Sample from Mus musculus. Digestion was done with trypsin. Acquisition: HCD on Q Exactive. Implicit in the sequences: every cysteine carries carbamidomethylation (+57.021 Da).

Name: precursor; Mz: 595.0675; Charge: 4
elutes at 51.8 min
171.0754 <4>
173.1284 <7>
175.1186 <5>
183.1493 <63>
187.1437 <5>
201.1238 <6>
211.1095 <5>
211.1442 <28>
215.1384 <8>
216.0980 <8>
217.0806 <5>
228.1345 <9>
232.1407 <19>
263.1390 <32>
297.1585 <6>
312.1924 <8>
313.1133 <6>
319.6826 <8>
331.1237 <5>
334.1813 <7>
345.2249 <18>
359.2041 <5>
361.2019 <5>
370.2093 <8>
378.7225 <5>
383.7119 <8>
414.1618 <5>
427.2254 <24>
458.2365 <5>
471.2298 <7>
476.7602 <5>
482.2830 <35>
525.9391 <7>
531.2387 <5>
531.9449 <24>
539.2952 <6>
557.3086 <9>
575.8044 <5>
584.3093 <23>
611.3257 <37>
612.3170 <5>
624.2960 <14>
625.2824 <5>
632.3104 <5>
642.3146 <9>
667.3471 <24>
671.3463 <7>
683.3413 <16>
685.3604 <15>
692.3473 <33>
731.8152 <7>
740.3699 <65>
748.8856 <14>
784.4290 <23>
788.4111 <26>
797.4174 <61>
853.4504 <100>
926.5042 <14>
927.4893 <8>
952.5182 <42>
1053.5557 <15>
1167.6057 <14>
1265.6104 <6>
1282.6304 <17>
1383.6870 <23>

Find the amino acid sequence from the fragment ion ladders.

Converting the precursor at m/z 595.0675 (4+) to neutral mass gives 2376.241 Da.

y series, C-terminal residue first, counted from water plus a proton (19.018):
y1 175.1186: +156.1008 = R
y2 232.1407: +57.0221 = G
y3 345.2249: +113.0842 = L/I
y4 482.2830: +137.0581 = H
y5 611.3257: +129.0427 = E
y6 740.3699: +129.0442 = E
y7 853.4504: +113.0805 = L/I
y8 952.5182: +99.0678 = V
y9 1053.5557: +101.0375 = T
y10 1167.6057: +114.0500 = N
y11 1282.6304: +115.0247 = D
y12 1383.6870: +101.0566 = T
Spacing between the final y ion and MH+: 993.56 = an open gap

b-ion ladder, read starting at the N-terminus, from a single proton (1.007):
b2 228.1345: +227.1272 = tentatively A + R, or L/I + N, or Q + V, order unknown
b? 584.3093: +356.1748 = an open gap
b? 685.3604: +101.0511 = T
b? 784.4290: +99.0686 = V

Given the precursor mass, the b ion at 784.4290 and the y ion at 1383.6870 break bonds that are 210.14 apart: tentatively L/I + P, order unknown

Putting the steps together: [227.1272 Da][356.1748 Da]TV[210.14 Da]TDNTVLEEHLGR. This is not a full sequence. L = Leu or Ile.

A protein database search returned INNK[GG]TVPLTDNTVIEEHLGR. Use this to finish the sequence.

227.1272 Da is IN, whose residues add up to 227.127.
356.1748 Da is NK[GG], whose residues add up to 356.181.
210.14 Da is PL, whose residues add up to 210.137.
Total: 2376.240 Da calculated, 2376.241 Da from the precursor.

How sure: 99%
Peaks accounted for:
ion	m/z
TV-CO internal	173.13
y1	175.12
PL-CO internal	183.15
LT-CO internal	187.14
TV internal	201.12
b2-NH3	211.11
PL internal	211.14
LT internal	215.14
NT internal	216.10
TD internal	217.08
b2	228.13
y2	232.14
y5-H2O^2	297.16
PLT internal	312.19
TDN-H2O internal	313.11
TDN internal	331.12
b5-H2O^2	334.18
y3	345.22
b6-H2O^2	383.71
y7^2	427.23
NK[GG]T internal	458.24
NNK[GG] internal	471.23
y8^2	476.76
y4	482.28
y14^3	531.94
y10-NH3^2	575.80
b4	584.31
y5	611.33
b5-H2O	667.35
y12-H2O^2	683.34
b5	685.36
y12^2	692.35
y6	740.37
y13^2	748.89
b6	784.43
y14-H2O^2	788.41
y14^2	797.42
y7	853.45
y8	952.52
y9	1053.56
y10	1167.61
y11-NH3	1265.61
y11	1282.63
y12	1383.69